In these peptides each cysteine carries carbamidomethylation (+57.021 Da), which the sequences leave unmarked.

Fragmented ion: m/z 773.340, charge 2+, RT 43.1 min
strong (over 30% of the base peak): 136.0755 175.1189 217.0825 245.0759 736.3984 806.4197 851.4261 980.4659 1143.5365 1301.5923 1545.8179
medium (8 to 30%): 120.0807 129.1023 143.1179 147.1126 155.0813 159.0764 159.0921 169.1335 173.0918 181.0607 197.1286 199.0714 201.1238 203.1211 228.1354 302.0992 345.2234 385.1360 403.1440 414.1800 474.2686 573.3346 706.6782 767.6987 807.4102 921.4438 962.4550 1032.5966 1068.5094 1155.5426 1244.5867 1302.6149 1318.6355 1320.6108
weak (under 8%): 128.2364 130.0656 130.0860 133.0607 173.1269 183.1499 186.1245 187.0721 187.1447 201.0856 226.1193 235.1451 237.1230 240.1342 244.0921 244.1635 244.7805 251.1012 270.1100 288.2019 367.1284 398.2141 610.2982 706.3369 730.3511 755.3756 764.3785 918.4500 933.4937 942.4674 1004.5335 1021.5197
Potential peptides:
1. DQ[Deamidated]GTYEDYVEGLR: very high
Mods: deamidation on Q2
Elemental formula: C66H96N16O27
Matched intensity: 49%
Cleavages seen: 11 of 12
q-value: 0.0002
From protein: Myosin light polypeptide 6 (MYL6, P60660)
Position in protein: 82-94
Species: Homo sapiens
Measured neutral mass: 1544.665 Da
Order not shown by the fragments: D1-Q2
Interpreted peaks: 980.4659 -> y(8) | 1143.5365 -> y(9) | 851.4261 -> y(7) | 136.0755 -> immonium Y | 736.3984 -> y(6) | 245.0759 -> b(2) | 217.0825 -> a(2) | 175.1189 -> y(1) | 1301.5923 -> y(11) | 474.2686 -> y(4) | 345.2234 -> y(3) | 302.0992 -> b(3) | 159.0764 -> GT internal | 573.3346 -> y(5) | 962.4550 -> y(8)-H2O | 385.1360 -> b(4)-H2O | 1244.5867 -> y(10) | 403.1440 -> b(4) | 288.2019 -> y(2) | 187.0721 -> Q[Deamidated]G internal

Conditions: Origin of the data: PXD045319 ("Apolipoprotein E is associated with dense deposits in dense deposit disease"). Sample species: Homo sapiens. Recorded for this sample: material: laser-microdissected glomeruli (FFPE kidney biopsy). Protease: trypsin.